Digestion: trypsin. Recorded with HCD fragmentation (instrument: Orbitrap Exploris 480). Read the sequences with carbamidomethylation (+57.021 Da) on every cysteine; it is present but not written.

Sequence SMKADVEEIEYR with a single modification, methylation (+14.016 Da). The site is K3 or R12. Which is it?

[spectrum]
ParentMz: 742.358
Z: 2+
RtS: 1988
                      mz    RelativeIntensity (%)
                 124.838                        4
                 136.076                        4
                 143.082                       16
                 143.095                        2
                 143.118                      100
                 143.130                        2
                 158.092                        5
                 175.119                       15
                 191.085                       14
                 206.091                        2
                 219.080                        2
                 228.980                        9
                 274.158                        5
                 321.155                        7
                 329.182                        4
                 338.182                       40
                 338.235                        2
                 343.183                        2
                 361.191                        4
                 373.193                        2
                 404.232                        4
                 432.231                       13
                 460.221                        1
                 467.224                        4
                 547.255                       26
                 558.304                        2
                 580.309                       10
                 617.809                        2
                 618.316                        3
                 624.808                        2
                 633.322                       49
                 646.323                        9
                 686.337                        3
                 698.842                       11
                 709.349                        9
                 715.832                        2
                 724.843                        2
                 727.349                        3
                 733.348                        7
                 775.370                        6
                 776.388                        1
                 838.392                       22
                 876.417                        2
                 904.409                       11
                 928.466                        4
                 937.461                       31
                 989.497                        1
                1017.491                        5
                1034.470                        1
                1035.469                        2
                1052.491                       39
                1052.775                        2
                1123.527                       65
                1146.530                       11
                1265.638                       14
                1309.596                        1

The modification is placed on K3, which gives SMK[Methyl]ADVEEIEYR. Putting the modification on K3 matches y2+ at 338.182, y8+ at 1052.491 and y9+ at 1123.527; putting it on R12 does not.

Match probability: 90%
Peak annotations:
136.076: Imm-Y
158.092: y1-NH3+
175.119: y1+
191.085: a2+
219.080: b2+
274.158: internal MK[Methyl]
321.155: y2-NH3+
329.182: internal K[Methyl]AD
338.182: y2+
343.183: b3-H2O+
361.191: b3+
404.232: a4+
432.231: b4+
460.221: internal MK[Methyl]AD
467.224: y3+
547.255: b5+
580.309: y4+
624.808: y10-NH3++
633.322: y10++
646.323: b6+
698.842: y11++
709.349: y5+
733.348: precursor-H2O++
775.370: b7+
838.392: y6+
876.417: a8+
904.409: b8+
937.461: y7+
989.497: a9+
1017.491: b9+
1034.470: y8-H2O+
1035.469: y8-NH3+
1052.491: y8+
1123.527: y9+
1146.530: b10+
1265.638: y10+
1309.596: b11+